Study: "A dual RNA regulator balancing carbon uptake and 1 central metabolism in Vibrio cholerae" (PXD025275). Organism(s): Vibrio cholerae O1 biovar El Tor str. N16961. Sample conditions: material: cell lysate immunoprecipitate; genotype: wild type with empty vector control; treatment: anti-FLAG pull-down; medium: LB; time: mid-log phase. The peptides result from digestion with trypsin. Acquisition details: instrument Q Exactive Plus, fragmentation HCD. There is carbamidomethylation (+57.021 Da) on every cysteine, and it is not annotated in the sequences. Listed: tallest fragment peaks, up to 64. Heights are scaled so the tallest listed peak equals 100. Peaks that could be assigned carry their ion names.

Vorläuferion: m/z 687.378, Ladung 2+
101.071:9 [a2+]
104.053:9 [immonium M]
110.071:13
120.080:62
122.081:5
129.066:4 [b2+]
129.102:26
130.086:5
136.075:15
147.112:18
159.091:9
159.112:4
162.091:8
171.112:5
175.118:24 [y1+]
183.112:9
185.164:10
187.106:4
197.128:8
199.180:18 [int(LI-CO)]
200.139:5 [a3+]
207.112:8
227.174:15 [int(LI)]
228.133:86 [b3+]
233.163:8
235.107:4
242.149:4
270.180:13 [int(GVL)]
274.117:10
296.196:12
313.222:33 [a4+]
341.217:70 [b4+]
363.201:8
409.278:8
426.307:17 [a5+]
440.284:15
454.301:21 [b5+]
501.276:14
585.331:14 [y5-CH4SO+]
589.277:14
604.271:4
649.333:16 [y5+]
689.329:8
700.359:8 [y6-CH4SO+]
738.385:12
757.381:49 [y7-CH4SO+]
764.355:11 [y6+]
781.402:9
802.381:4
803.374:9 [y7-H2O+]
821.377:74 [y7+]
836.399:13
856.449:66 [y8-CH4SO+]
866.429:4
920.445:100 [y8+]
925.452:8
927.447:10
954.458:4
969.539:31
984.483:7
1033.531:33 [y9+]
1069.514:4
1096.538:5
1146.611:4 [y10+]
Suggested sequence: AGVLIVGDVM(+15.99)LDR
Chance of being right: 0.99
Bonds covered: 8 of 12
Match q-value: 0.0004
Observed mass: 1372.741 Da